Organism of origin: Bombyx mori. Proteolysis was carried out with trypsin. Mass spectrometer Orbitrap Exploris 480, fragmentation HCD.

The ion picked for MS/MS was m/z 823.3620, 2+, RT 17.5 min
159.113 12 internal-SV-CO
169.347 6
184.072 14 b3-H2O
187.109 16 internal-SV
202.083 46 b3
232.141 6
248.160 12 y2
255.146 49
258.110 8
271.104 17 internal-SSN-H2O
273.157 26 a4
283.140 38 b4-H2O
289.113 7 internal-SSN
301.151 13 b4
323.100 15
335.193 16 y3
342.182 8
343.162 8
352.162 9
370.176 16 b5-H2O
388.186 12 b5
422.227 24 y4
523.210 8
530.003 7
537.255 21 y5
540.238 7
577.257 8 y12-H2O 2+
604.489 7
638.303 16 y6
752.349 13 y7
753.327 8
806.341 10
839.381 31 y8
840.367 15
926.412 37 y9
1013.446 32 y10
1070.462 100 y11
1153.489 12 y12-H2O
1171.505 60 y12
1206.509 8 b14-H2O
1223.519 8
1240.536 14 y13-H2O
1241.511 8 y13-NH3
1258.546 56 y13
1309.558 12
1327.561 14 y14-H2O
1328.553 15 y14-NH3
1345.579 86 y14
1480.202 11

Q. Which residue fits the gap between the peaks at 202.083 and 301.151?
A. That is a gap of 99.068, so it matches valine (V) (residue mass 99.068).

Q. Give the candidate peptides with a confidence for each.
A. GGSVSSTGSSSNTDSSTK, 99%

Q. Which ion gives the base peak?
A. For m/z 1070.462, the assignment is y11: the last 11 residues (GSSSNTDSSTK), charge 1+.

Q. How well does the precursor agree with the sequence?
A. The deviation from the calculated m/z of 823.3610 is +1.2 ppm.

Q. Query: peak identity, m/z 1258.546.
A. It is y13 at m/z 1258.546: the last 13 residues (STGSSSNTDSSTK), charge 1+.

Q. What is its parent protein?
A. Sericin 1 (ser1, P07856), residues 627 to 644 (other genes whose proteins hold it: 28).